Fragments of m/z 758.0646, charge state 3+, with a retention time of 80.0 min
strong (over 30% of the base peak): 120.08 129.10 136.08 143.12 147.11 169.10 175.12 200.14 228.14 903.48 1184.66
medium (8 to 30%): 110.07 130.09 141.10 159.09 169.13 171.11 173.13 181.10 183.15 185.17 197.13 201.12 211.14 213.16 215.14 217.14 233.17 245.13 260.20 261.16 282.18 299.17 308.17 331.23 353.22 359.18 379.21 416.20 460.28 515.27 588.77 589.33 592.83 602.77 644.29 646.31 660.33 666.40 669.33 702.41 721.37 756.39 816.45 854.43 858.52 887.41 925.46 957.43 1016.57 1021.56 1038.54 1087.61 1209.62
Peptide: NLMGVMQGGSIPALSNLEEALK [probable, 90%]
Molecular formula: C97H166N26O32S2 | Calculated mass: 2271.1603 Da | Intensity explained: 38% | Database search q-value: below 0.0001
Fragment annotation: y1 147.11, y2 260.20, y3 331.23, y4 460.28, y7 816.45, y8 903.48, y9 1016.57, y10 1087.61, y11 1184.66, y11++ 592.83, b2 228.14, b3 359.18, b4 416.20, b5 515.27, b6 646.31, y1-H2O 129.10, y1-NH3 130.09, b10-H2O 957.43, a2 200.14, internal IPA 282.18

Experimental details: Enzyme: trypsin. Fragmentation technique: HCD.